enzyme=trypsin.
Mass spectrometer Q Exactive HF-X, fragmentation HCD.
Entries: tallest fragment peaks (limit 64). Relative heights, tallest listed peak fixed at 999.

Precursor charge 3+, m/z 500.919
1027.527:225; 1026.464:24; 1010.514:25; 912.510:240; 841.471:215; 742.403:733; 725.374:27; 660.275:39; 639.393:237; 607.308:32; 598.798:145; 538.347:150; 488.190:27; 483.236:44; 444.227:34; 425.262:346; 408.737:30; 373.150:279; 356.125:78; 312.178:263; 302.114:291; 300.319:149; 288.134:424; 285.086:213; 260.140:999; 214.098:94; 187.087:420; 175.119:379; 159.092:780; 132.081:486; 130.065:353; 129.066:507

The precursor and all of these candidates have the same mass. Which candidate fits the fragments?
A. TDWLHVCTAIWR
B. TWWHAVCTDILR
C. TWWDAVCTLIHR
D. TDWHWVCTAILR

It is C, TWWDAVCTLIHR.

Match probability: 99%
Fragment annotation: y1 175.12, y2 312.18, y3 425.26, y4 538.35, y5 639.39, y6 742.40, y7 841.47, y8 912.51, y9 1027.53, y10 2+ 607.31, b2 288.13, b5 660.28, y6-NH3 725.37, y9-NH3 1010.51, y10-NH3 2+ 598.80, a2 260.14, WD internal 302.11, WDA internal 373.15, WWD internal 488.19, imm. W 159.09